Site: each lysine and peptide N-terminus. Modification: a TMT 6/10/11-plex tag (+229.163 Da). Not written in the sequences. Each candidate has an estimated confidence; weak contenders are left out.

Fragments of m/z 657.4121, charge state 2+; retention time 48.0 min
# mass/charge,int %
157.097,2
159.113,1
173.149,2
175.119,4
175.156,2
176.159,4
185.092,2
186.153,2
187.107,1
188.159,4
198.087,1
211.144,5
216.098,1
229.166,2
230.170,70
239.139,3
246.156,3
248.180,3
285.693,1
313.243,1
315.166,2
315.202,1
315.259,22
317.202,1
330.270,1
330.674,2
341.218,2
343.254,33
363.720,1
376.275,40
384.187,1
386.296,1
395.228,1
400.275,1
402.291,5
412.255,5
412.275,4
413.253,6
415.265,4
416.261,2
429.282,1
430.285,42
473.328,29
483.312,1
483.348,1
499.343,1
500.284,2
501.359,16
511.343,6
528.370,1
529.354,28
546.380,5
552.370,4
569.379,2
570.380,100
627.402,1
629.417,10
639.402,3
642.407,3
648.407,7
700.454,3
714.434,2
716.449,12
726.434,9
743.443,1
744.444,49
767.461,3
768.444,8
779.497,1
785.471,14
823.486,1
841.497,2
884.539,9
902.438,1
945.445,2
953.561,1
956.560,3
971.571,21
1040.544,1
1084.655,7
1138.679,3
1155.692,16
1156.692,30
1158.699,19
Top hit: LSVQSPPK (prob. 99%)
PTMs: only the fixed ones | Chemical formula: C54[13C]8H106N12[15N]2O16 | Theoretical neutral mass: 1312.8120 Da | Explained intensity: 75% | Backbone bonds with an ion: 6 of 7 | Protein match: SUMO-activating enzyme subunit (Uba2, Q7KJV6) | Location: 643-650 | Organism: Drosophila melanogaster | Measured neutral mass: 1312.810 Da | Residues whose order the peaks leave open: Q4-S5
Marked peaks: 570.380 y3, 230.170 cleaved tag, 744.444 b5, 430.285 b2, 376.275 y1, 343.254 b1, 473.328 y2, 529.354 b3, 315.259 a1, 971.571 y7, 501.359 a3, 785.471 y5, 716.449 a5, 884.539 y6, 726.434 b5-18, 768.444 y5-17, 648.407 prec-18^2+, 511.343 b3-18, 402.291 a2, 552.370 y3-18, 412.275 b2-18, 639.402 b4-18, 767.461 y5-18, 185.092 internal-SP, 841.497 b6, 157.097 internal-SP-28, 315.166 internal-SVQ, 953.561 y7-18, 159.113 internal-SV-28, 823.486 b6-18, 216.098 internal-QS, 187.107 internal-SV, 198.087 internal-QS-18

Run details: The sample is from Drosophila melanogaster. Sample conditions: run type: fraction series; strain: w1118; material: thorax (skeletal muscle), male; mixed conditions: age 1 week and 8 weeks; fraction: 2. Cleavage enzyme: trypsin. The instrument was Orbitrap Fusion, and the fragmentation method was HCD.